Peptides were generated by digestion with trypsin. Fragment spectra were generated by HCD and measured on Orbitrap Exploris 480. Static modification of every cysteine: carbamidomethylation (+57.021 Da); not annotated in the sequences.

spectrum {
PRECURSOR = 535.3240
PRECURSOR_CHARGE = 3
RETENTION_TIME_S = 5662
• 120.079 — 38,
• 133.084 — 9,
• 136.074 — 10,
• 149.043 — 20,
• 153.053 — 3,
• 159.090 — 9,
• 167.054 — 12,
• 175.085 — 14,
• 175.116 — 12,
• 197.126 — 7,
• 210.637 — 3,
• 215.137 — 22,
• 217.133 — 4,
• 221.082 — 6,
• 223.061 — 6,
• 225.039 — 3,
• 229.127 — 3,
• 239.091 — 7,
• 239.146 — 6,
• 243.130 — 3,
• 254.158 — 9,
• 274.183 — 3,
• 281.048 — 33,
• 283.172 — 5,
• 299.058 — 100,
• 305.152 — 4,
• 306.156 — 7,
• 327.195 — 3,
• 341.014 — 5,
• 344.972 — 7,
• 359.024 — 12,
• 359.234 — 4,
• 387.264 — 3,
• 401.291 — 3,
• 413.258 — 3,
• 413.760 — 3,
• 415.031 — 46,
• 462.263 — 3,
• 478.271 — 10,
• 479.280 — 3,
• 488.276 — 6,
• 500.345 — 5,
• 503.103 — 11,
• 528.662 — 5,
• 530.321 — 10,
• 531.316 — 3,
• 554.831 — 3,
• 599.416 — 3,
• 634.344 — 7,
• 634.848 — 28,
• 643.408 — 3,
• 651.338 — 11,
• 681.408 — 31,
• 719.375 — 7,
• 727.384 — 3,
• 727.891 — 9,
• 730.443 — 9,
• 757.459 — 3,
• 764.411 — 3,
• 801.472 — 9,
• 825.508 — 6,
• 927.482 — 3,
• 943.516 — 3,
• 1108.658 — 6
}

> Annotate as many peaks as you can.
mz,ion
175.116,y1
215.137,a2
243.130,b2
478.271,b4-H2O
530.321,y4
554.831,y10++
643.408,y5
681.408,y12++
730.443,y6
801.472,y7
943.516,b9-H2O
1108.658,y10

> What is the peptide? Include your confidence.
ELPRPPIASLELIR [high, 99%]

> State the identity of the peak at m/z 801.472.
mz=801.472; ion=y7; description=the last 7 residues (ASLELIR), charge 1+

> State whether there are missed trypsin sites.
No missed cleavages.